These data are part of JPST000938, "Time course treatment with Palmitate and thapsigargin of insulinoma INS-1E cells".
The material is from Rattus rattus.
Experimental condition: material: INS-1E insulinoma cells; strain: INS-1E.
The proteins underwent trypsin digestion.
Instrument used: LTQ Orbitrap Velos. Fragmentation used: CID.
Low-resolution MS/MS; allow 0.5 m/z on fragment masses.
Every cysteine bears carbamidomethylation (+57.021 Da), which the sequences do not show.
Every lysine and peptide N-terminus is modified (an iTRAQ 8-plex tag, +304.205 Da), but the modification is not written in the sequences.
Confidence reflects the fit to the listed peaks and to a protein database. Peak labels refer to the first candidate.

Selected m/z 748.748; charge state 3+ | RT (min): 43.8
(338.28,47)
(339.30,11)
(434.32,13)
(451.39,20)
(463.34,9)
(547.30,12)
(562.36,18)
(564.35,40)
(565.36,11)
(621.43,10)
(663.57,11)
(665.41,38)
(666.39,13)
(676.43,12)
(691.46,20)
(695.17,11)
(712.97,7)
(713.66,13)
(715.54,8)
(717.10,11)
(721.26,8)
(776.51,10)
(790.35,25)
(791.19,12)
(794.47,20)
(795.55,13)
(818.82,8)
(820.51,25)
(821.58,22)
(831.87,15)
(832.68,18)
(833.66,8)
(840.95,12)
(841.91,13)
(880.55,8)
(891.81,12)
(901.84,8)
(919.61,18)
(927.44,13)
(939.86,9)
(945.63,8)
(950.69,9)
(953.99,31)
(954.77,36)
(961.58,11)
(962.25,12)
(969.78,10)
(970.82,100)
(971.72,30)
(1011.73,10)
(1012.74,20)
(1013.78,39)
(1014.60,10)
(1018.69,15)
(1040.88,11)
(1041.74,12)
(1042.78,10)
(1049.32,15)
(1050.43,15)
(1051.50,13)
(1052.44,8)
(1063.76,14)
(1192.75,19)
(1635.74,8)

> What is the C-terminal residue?
R (arginine).

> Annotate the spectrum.
338.28 y2 +YR | 564.35 y4 +PE | 665.41 y5 +T | 794.47 y6 +E | 663.57 y8 2+ +VK | 712.97 y9 2+ +V | 841.91 y11 2+ +EE | 891.81 y12 2+ +V | 927.44 y13 2+ +A | 463.34 b2 +SA | 562.36 b3 +V | 691.46 b4 +E | 820.51 b5 +E | 919.61 b6 +V | 1018.69 b7 +V | 840.95 b10 2+ +KET | 953.99 b12 2+ +PE | 547.30 y4-NH3 | 776.51 y6-H2O | 717.10 b8-H2O 2+ | 880.55 b11-H2O 2+ | 565.36 y4 13C | 666.39 y5 13C

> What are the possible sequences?
SAVEEVVKETPEYR (prob. 99%)

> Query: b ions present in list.
b2, b3, b4, b5, b6, b7, b10 and b12.

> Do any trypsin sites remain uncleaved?
1 found, after K8.